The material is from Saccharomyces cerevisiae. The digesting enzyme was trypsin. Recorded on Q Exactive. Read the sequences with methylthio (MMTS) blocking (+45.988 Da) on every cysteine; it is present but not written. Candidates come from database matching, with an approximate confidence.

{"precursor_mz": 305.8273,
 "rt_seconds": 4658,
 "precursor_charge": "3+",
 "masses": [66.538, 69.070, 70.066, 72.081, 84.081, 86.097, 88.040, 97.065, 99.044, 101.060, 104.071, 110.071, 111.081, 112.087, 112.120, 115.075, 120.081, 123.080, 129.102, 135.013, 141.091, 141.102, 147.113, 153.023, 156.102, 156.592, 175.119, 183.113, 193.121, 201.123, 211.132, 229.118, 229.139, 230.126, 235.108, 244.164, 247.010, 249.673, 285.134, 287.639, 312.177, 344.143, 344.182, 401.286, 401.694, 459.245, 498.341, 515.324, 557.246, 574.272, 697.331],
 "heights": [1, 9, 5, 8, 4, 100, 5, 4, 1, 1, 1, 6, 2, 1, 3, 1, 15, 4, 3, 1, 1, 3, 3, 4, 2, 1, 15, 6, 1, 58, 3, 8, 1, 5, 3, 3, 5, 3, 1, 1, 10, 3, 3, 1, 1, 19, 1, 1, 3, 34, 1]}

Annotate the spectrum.
175.119 = y1 +R, 312.177 = y2 +H, 156.592 = y2++, 459.245 = y3 +F, 230.126 = y3++, 574.272 = y4 +D, 287.639 = y4++, 344.182 = y5++ +L, 401.694 = y6++ +D, 229.118 = b2 +ID, 557.246 = y4-NH3, 201.123 = a2, 285.134 = FH internal, 344.143 = DLD internal, 86.097 = immonium L/I, 88.040 = immonium D, 110.071 = immonium H, 112.087 = immonium R-NH3, 120.081 = immonium F

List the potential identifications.
IDLDFHR (99%)

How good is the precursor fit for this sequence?
The calculated m/z comes out at 305.8276, for an error of -1.0 ppm.